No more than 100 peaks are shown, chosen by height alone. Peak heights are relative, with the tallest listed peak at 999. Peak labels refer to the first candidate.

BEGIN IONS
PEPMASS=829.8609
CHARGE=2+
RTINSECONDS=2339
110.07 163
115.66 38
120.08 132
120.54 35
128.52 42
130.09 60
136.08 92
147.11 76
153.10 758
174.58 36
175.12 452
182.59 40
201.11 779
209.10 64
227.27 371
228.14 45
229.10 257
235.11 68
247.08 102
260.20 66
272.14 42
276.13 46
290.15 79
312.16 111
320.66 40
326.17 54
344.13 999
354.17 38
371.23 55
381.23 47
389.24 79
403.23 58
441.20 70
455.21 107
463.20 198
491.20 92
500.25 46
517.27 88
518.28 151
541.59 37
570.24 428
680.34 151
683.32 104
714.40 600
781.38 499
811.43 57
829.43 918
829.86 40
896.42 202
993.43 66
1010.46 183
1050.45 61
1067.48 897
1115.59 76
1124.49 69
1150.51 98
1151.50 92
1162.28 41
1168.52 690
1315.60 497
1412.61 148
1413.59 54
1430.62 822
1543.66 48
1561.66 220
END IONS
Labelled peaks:
mz,ion
175.12,y1 +R
290.15,y2 +D
403.23,y3 +L
517.27,y4 +N
680.34,y5 +Y
781.38,y6 +T
896.42,y7 +D
1010.46,y8 +N
1067.48,y9 +G
1168.52,y10 +T
1315.60,y11 +F
1430.62,y12 +D
1561.66,y13 +M
229.10,b2 +PM
344.13,b3 +D
491.20,b4 +F
500.25,y4-NH3
993.43,y8-NH3
1050.45,y9-NH3
1150.51,y10-H2O
1412.61,y12-H2O
1413.59,y12-NH3
201.11,a2
463.20,a4
829.86,p++
228.14,int. NL
247.08,int. MD
120.08,imm F
136.08,imm Y
Call: PMDFTGNDTYNLDR
Conf.: confident, 99%
Modified residues: none; Elemental formula: C70H103N19O26S; Backbone bonds with an ion: 13 of 13; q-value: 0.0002; Order taken from the database: none

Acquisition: The proteins were cleaved with trypsin. Fragmentation type: HCD.